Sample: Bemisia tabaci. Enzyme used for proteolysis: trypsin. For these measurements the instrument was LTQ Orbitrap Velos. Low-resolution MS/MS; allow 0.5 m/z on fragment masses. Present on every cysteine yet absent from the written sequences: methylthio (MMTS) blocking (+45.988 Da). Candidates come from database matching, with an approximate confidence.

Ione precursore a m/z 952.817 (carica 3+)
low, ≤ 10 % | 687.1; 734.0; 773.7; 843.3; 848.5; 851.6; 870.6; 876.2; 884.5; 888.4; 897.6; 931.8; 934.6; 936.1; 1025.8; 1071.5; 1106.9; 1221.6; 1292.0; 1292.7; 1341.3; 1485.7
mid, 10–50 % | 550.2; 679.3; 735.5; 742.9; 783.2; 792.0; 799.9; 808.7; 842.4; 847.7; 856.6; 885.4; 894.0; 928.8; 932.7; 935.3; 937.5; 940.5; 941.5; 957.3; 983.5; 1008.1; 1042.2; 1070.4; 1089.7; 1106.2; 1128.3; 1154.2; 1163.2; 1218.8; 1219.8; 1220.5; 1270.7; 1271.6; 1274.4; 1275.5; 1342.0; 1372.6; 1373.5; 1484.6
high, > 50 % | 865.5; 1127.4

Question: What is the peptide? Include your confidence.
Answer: VIFHPEFLSSTNPLFGLDYEEFVR (confidence 99%)

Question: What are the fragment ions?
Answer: y4 (550.2), y5 (679.3), b13++ (735.5), y12++ (742.9), b14++ (792.0), y13++ (799.9), y6 (842.4), y6 isotope (843.3), b15++ (865.5), y15++ or b16++ (894.0), y16++ (937.5), b17-H2O++ (941.5), y7 (957.3), b8 (983.5), b18++ (1008.1), y8 or b9 (1070.4), b19++ (1089.7), y9 (1127.4), y9 isotope (1128.3), b20++ (1154.2), b21++ (1218.8), y10 (1274.4), y10 isotope (1275.5), b22++ (1292.0), b23++ (1342.0), b12 (1372.6), b12 isotope (1373.5), y12 (1484.6), y12 isotope (1485.7)

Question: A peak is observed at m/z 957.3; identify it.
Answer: The signal at m/z 957.3 corresponds to y7, namely the last 7 residues (DYEEFVR), charge 1+.

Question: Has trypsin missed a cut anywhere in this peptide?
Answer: None present.